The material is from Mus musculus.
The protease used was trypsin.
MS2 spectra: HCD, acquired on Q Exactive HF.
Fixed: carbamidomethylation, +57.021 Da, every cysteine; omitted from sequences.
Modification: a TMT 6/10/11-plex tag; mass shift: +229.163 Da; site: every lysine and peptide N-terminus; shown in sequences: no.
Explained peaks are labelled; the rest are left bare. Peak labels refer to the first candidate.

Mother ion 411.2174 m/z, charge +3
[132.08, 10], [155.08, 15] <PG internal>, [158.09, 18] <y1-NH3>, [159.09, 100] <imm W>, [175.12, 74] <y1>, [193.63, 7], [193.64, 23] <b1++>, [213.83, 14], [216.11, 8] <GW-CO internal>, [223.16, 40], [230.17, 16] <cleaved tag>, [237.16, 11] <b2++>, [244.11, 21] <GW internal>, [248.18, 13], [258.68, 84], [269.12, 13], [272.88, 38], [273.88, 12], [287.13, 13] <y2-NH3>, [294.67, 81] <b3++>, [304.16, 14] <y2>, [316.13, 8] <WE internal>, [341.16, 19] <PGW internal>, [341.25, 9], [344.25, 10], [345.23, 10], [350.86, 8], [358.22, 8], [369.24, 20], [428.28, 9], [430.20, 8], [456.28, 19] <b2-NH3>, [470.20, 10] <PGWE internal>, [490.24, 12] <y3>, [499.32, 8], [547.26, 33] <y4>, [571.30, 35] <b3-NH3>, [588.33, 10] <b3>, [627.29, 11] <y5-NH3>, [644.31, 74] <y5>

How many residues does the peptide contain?
8 residues.

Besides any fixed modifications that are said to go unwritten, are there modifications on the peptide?
Nope.

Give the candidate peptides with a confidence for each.
RSDPGWER
Conf.: 99%

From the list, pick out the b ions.
b1, b2 and b3.

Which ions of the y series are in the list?
y1, y2, y3, y4 and y5.